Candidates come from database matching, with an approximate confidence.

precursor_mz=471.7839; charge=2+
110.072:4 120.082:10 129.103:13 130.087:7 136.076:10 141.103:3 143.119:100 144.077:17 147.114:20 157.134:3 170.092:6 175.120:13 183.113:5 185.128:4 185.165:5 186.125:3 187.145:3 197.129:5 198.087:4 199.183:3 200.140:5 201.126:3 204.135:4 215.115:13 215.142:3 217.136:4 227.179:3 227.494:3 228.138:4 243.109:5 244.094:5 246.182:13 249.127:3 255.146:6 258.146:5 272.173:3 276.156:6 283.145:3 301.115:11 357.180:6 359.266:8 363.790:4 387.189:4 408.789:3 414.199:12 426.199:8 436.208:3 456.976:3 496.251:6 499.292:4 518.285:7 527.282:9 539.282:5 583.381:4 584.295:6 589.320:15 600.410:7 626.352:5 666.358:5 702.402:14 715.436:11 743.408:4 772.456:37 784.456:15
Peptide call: [+57.0215]-LGDQLLVK (good)
Chemical formula: C42H75N11O13; Error: -1.4 ppm; Matched intensity: 48%; Bonds covered: 6 of 7; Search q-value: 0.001; Neutral mass: 941.553 Da
Peak identities:
129.103 y1-H2O
130.087 y1-NH3
143.119 a1
147.114 y1
200.140 a2
228.138 b2
244.094 DQ internal
246.182 y2
301.115 GDQ internal
357.180 DQL internal
359.266 y3
414.199 GDQL internal
583.381 y5-NH3
600.410 y5
715.436 y6
772.456 y7

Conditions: Cleavage enzyme: trypsin. Fragmentation: HCD; instrument: Q Exactive HF.